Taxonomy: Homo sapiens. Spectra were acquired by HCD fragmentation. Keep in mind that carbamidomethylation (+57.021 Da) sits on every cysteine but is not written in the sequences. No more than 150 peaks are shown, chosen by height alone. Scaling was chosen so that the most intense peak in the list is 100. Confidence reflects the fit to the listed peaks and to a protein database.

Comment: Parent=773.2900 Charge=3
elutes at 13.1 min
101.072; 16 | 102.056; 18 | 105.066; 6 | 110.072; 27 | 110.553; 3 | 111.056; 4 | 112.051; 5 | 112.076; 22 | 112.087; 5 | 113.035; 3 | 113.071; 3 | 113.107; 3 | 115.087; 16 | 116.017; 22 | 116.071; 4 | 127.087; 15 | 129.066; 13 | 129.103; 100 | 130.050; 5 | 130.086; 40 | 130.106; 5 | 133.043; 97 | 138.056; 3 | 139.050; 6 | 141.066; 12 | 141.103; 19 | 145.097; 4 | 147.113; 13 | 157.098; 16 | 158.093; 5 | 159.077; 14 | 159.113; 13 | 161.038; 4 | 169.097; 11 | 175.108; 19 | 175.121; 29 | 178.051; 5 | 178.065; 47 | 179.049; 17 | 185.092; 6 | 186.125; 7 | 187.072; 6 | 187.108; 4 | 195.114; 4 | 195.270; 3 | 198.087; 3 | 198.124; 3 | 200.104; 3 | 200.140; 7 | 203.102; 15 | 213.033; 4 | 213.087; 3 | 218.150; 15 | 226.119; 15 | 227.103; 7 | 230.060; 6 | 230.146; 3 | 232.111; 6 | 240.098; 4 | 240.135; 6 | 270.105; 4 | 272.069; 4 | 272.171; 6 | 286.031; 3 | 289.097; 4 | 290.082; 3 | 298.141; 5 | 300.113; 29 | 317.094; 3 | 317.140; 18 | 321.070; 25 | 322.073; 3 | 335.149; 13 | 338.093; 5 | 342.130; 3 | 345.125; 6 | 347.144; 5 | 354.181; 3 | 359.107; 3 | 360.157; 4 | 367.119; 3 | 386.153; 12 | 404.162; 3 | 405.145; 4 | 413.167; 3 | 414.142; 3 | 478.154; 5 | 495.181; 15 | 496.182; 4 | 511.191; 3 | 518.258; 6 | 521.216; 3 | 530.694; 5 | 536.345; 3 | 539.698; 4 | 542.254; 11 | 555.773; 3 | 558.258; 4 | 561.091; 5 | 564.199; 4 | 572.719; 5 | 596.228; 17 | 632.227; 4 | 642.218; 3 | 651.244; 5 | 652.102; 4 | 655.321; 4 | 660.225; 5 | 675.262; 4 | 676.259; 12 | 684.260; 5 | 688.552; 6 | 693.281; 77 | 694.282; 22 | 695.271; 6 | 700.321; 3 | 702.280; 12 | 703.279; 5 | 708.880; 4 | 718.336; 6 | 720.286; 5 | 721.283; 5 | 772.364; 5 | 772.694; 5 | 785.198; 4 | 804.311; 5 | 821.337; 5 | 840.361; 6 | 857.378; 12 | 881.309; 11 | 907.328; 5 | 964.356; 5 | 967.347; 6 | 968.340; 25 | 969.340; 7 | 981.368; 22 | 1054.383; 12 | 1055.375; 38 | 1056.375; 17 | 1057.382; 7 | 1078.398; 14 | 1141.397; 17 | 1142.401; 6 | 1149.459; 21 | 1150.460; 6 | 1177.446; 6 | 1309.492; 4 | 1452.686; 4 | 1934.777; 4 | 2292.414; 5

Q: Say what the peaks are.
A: 101.072 imm Q | 112.087 imm R-NH3 | 133.043 a1 | 158.093 y1-NH3 | 175.121 y1 | 300.113 b2-NH3 | 317.140 b2 | 335.149 y2 | 347.144 y5²⁺ | 478.154 y3-NH3 | 495.181 y3 | 496.182 y3 M+1 | 530.694 b8-H2O²⁺ | 539.698 b8²⁺ | 542.254 b4 | 596.228 y4 | 675.262 y5-H2O | 676.259 y5-NH3 | 693.281 y5 | 694.282 y5 M+1 | 702.280 b5 | 703.279 b5 M+1 | 804.311 y6-NH3 | 821.337 y6 | 964.356 y7-NH3 | 981.368 y7 | 1078.398 b8 | 1141.397 y8 | 1142.401 y8 M+1 | 1149.459 a9 | 1150.460 a9 M+1 | 1177.446 b9 | 1309.492 y10-H2O

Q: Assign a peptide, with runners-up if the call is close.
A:
#1 CRPQCCQ[+0.9840]SVCCQPTCCR 0.99

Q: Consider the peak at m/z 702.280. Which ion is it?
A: The ion observed at m/z 702.280 is b5. It represents the first 5 residues (CRPQC), charge 1+.

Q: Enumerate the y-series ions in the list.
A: y1, y2, y3, y4, y5, y6, y7 and y8.